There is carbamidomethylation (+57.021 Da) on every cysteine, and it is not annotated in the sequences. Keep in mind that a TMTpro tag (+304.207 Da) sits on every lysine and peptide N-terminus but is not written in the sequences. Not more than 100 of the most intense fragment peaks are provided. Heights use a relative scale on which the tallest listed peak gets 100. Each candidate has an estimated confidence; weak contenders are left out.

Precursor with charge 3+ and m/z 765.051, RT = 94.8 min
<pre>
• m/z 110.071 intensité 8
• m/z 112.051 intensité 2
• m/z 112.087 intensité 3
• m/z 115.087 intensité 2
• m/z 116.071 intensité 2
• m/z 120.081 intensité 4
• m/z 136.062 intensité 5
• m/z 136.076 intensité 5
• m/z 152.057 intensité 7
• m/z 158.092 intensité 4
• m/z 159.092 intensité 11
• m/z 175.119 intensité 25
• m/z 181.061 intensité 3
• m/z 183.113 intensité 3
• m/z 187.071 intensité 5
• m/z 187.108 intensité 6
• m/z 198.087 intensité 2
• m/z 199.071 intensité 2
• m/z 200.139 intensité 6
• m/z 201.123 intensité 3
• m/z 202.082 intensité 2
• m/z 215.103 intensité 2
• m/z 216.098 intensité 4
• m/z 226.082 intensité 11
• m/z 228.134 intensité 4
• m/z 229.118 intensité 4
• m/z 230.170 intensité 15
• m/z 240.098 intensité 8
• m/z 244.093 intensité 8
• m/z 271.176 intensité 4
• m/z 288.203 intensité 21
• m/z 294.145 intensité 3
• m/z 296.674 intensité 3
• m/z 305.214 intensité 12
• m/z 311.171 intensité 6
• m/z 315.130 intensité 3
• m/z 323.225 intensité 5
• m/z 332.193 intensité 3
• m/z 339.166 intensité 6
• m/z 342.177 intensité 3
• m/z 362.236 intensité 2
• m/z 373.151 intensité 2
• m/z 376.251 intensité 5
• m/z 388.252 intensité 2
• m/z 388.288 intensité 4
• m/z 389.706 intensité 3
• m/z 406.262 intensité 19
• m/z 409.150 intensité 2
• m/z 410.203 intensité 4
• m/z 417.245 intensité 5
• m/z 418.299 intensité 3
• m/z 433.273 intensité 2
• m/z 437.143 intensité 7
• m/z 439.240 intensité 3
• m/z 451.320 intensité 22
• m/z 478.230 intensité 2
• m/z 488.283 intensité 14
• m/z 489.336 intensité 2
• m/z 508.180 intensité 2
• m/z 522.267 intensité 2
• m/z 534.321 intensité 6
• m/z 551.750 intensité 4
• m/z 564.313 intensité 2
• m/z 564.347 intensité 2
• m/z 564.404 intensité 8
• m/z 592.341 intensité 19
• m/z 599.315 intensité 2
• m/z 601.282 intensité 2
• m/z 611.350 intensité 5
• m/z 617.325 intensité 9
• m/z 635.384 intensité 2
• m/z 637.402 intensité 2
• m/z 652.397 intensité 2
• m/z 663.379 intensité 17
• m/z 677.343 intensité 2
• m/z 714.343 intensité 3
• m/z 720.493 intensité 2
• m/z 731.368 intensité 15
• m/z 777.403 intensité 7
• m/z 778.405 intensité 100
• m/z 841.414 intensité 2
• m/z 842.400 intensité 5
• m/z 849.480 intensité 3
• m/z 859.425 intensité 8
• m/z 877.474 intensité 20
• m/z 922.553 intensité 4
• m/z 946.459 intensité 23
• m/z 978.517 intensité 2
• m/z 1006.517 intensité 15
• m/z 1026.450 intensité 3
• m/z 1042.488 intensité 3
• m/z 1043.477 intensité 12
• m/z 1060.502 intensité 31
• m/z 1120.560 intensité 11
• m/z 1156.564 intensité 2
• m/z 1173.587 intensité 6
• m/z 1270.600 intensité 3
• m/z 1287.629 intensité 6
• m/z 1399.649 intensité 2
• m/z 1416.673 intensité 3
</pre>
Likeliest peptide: TWADVENLNSQNEAELR
Match confidence: high
Calculated monoisotopic mass: 2292.1307 Da | Explained intensity: 71% | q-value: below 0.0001 | Measured neutral mass: 2292.131 Da | Order not fixed by the main ion series: none
Labelled peaks:
- R-NH3 immonium, 112.087
- y1-NH3, 158.092
- W immonium, 159.092
- y1, 175.119
- int AD, 187.071
- int DV-CO, 187.108
- int SQ-H2O, 198.087
- int NL-CO, 200.139
- int VE-CO, 201.123
- int NS, 202.082
- int DV, 215.103
- int SQ, 216.098
- int EN-H2O, 226.082
- int NL, 228.134
- int VE, 229.118
- int EN, 244.093
- y2-NH3, 271.176
- y2, 288.203
- intact tag, 305.214
- int NEA, 315.130
- int NLN, 342.177
- int WAD, 373.151
- b1, 406.262
- y3, 417.245
- y4, 488.283
- a2, 564.347
- b2, 592.341
- y5-H2O, 599.315
- y5, 617.325
- a3, 635.384
- b3, 663.379
- y6-NH3, 714.343
- y6, 731.368
- b4, 778.405
- y7-H2O, 841.414
- y7-NH3, 842.400
- a5, 849.480
- y7, 859.425
- b5, 877.474
- y8, 946.459
- a6, 978.517
- b6, 1006.517
- y9-H2O, 1042.488
- y9-NH3, 1043.477
- y9, 1060.502
- b7, 1120.560
- y10-NH3, 1156.564
- y10, 1173.587
- y11-NH3, 1270.600
- y11, 1287.629
- y12-NH3, 1399.649
- y12, 1416.673

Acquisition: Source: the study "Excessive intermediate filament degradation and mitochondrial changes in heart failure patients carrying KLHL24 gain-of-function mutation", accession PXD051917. The specimen is from Homo sapiens. Peptides were generated by digestion with trypsin. Instrument = Orbitrap Exploris 480; fragmentation = HCD.